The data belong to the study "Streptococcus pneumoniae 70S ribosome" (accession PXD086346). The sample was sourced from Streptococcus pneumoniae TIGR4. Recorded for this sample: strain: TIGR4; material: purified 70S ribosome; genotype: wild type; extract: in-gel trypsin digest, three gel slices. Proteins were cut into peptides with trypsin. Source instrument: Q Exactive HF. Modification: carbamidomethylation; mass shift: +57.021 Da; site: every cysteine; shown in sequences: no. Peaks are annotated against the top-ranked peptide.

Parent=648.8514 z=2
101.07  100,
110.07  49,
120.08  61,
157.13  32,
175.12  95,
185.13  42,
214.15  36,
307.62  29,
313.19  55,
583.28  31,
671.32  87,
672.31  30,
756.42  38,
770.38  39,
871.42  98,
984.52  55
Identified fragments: imm(Q) (101.07); imm(F) (120.08); a2 (157.13); y1 (175.12); b2 (185.13); b3 (313.19); y5 (671.32); y6 (770.38); y7 (871.42); y8 (984.52)
Best hit: LAQLTVSFFDR
Estimated confidence: 99%
Chemical formula: C60H93N15O17; Calculated monoisotopic mass: 1295.6874 Da; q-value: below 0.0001; Source protein: ABC transporter, ATP-binding/permease protein (SP_2073, A0A0H2US37); Protein positions: 109-119; Taxon: Streptococcus pneumoniae; Stretches of unproven order: L1-A2, S7-D10